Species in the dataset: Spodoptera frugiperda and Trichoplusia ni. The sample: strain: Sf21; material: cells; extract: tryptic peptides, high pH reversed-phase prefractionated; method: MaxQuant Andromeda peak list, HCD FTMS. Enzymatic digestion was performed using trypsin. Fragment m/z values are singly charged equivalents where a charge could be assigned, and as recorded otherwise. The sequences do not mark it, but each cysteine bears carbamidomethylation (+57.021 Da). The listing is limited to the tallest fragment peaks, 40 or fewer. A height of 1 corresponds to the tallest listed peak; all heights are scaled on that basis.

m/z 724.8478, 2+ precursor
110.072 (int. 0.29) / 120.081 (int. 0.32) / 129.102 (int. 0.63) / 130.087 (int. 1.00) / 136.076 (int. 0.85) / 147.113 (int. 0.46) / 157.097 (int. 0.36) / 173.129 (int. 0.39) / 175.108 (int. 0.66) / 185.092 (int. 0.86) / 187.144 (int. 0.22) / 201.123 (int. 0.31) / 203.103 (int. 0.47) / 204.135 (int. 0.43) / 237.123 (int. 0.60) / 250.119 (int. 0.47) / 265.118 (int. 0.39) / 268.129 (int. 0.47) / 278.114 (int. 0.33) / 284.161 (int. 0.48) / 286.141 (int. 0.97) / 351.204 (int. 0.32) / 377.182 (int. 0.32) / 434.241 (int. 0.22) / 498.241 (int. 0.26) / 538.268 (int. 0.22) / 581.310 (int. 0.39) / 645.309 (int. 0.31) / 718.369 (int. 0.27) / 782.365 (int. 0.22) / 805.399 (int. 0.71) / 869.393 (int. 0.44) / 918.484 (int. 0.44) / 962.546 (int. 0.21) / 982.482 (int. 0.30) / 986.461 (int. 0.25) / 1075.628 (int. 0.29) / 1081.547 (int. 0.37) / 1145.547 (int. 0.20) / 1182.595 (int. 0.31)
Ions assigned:
  110.07 immonium H
  120.08 immonium F
  129.10 y1-H2O+
  130.09 y1-NH3+
  136.08 immonium Y
  147.11 y1+
  173.13 internal LS-CO
  175.11 a2+
  185.09 b2-H2O+
  201.12 internal LS
  203.10 b2+
  204.14 y2+
  237.12 internal TY-CO
  265.12 internal TY
  286.14 b3-H2O+
  351.20 y3+
  434.24 y4-CH4SO+
  498.24 y4+
  581.31 y5-CH4SO+
  645.31 y5+
  718.37 y6-CH4SO+
  782.37 y6+
  805.40 y7-CH4SO+
  869.39 y7+
  918.48 y8-CH4SO+
  982.48 y8+
  1081.55 y9-CH4SO+
  1145.55 y9+
  1182.60 y10-CH4SO+
Assignment: TTTYLSHFM[Oxidation]FGK (99%)
Modifications: oxidation on M9
Precursor error: +0.3 ppm
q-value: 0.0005
Source protein: MICOS complex subunit MIC60 (LOC118270324, A0A9R0D698)
Protein positions: 116-127
Species: Spodoptera frugiperda
Measured neutral mass: 1447.681 Da
Residues the ladder does not order: none